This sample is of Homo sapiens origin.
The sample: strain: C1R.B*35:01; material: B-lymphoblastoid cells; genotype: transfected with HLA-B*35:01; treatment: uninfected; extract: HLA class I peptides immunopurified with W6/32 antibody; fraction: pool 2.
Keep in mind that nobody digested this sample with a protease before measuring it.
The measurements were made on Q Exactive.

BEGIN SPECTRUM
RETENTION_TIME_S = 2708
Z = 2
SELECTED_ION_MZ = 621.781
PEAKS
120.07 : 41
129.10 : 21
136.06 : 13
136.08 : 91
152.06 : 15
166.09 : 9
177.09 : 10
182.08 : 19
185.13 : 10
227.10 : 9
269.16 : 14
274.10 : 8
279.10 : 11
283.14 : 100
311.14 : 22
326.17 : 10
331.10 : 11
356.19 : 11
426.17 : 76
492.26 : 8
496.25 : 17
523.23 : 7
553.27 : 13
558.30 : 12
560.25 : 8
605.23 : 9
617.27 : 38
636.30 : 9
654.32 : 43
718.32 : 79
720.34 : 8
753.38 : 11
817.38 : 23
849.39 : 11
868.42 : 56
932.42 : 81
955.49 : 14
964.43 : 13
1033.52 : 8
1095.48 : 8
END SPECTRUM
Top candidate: FYDVTGGM(ox)SHL (99%)
Modified residues: oxidation on M8
Molecular formula: C55H79N13O18S
Intensity explained: 71%
Backbone bonds with an ion: 8 of 10
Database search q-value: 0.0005
Organism: Homo sapiens
Measured neutral mass: 1241.547 Da
Order taken from the database: G7-M8, H10-L11
Matched peaks: 269.16 (y2 +HL) | 356.19 (y3 +S) | 560.25 (y5 +GM(ox)) | 617.27 (y6 +G) | 718.32 (y7 +T) | 817.38 (y8 +V) | 932.42 (y9 +D) | 1095.48 (y10 +Y) | 311.14 (b2 +FY) | 426.17 (b3 +D) | 496.25 (y5-CH4SO) | 553.27 (y6-CH4SO) | 654.32 (y7-CH4SO) | 868.42 (y9-CH4SO) | 283.14 (a2) | 279.10 (internal YD) | 136.08 (Y immonium)